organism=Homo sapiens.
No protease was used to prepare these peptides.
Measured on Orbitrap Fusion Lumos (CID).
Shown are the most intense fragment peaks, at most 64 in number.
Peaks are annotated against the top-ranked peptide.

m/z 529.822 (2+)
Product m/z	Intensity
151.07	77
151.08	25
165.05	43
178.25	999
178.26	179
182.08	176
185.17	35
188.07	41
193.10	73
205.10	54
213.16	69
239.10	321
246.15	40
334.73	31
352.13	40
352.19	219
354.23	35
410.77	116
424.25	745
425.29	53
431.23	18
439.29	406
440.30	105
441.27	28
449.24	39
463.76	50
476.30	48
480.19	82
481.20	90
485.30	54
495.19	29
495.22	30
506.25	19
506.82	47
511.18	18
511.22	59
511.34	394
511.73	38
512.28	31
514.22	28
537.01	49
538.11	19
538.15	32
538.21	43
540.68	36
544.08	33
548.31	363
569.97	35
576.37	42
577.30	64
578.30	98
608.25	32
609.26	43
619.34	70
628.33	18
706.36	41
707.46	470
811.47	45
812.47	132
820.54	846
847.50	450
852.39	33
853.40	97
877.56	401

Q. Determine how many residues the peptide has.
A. 10 residues.

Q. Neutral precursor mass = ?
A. 1057.629 Da, found by subtracting 1.00728 from the m/z and multiplying the difference by 2.

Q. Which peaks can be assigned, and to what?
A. 182.08 is y1 +Y, 239.10 is y2 +G, 352.19 is y3 +L, 548.31 is y5 +PV, 619.34 is y6 +A, 440.30 is b4, 511.34 is b5 +A, 707.46 is b7 +PV, 354.23 is b7++, 820.54 is b8 +L, 410.77 is b8++, 877.56 is b9 +G, 439.29 is b9++, 185.17 is internal-VL-CO, 213.16 is internal-VL

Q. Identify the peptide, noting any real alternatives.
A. RIGLAPVLGY
Chance of being right: 0.99
Other contenders: n/a
Likely interfering peptide: LSTFQQM(+15.99)W, charge 2, m/z 528.74; its peaks: 205.10 is y1, 352.13 is y2, 449.24 is b4, 480.19 is y3, 577.30 is b5, 608.25 is y4, 852.39 is b7